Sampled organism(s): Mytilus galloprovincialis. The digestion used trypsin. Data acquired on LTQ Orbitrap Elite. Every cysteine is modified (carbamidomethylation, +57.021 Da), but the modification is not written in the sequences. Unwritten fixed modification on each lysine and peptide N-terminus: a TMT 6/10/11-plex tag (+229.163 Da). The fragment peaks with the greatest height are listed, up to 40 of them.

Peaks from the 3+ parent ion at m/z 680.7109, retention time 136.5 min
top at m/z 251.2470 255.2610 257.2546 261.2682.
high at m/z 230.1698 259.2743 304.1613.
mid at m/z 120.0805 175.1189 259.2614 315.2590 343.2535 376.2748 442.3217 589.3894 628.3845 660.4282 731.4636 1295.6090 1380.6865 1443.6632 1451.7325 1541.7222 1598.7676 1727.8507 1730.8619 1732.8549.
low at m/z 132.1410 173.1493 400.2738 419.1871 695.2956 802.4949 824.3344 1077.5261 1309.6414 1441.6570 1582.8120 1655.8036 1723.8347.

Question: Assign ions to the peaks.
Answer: immonium F 120.0805 | y1 175.1189 | whole tag 230.1698 | y2 304.1613 | a1 315.2590 | b1 343.2535 | y3 419.1871 | b2 442.3217 | b3 589.3894 | b4 660.4282 | y5 695.2956 | b5 731.4636 | b6 802.4949 | y6 824.3344 | y9 1309.6414 | y10 1380.6865 | y11 1451.7325

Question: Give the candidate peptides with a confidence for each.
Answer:
1. LVFAAAGKEFEDER 99%

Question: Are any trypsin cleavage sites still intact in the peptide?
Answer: n = 1; after K8.

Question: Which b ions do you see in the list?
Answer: b1, b2, b3, b4, b5 and b6.

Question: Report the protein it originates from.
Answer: Prostaglandin-H2 D-isomerase / glutathione transferase (MGAL_10B076420, A0A8B6DTL1), residues 21 to 34; number of other genes with the same peptide: 2.

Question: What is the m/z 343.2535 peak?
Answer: m/z 343.2535 represents b1, namely the first residue (L), charge 1+.